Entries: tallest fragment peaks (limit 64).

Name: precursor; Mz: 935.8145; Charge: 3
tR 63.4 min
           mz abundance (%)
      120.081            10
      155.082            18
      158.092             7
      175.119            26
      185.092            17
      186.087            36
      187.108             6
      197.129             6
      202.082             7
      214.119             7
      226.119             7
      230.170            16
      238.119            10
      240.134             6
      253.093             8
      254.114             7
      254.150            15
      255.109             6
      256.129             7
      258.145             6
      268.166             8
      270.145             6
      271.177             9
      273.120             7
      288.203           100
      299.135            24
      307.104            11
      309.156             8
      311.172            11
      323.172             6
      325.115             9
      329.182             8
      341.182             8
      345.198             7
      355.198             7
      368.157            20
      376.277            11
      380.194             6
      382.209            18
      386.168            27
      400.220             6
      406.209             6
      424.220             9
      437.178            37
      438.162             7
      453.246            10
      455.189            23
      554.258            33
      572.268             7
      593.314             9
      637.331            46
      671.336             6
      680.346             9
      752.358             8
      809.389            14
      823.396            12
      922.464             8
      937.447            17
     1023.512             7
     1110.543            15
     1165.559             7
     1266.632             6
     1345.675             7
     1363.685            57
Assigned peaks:
120.081: Imm-F
155.082: internal PG
158.092: y1-NH3
175.119: y1
185.092: b2
186.087: internal AN
187.108: internal SV
197.129: internal VP
202.082: internal NS
214.119: internal AAA
240.134: internal SVA-H2O
254.150: internal VPG
255.109: internal ANS-H2O
258.145: internal SVA
271.177: y2-NH3
273.120: internal ANS
288.203: y2
299.135: b3
329.182: internal SVAA
341.182: internal PGVS
355.198: internal TVPG
368.157: b4-H2O
386.168: b4
455.189: b5-H2O
554.258: b6-H2O
572.268: b6
637.331: y5
671.336: b7
752.358: y6
823.396: y7
922.464: y8
1023.512: y9
1110.543: y10
1266.632: y12
1345.675: y13-H2O
1363.685: y13
Interpretation: [Acetyl]-AANSSVVSVAAAATTVPGVSTVADFSDLR (confidence 99%)
Formula: C120H197N33O44
Monoisotopic mass: 2804.4192 Da
Bond coverage: 15 of 28
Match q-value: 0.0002
Protein: Cell division cycle 23 (Cdc23, A0A8I6AB31)
Location: 2-30
Taxon: Rattus norvegicus
Neutral mass: 2804.422 Da
Order not fixed by the main ion series: A1-A2, S5-V6, S8-V16, G18-V19, F25-D27

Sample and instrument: Species: Rattus norvegicus. Conditions of this sample: material: whole brain. Proteins were subjected to digestion with trypsin. MS instrument: Orbitrap Fusion | fragmentation: HCD.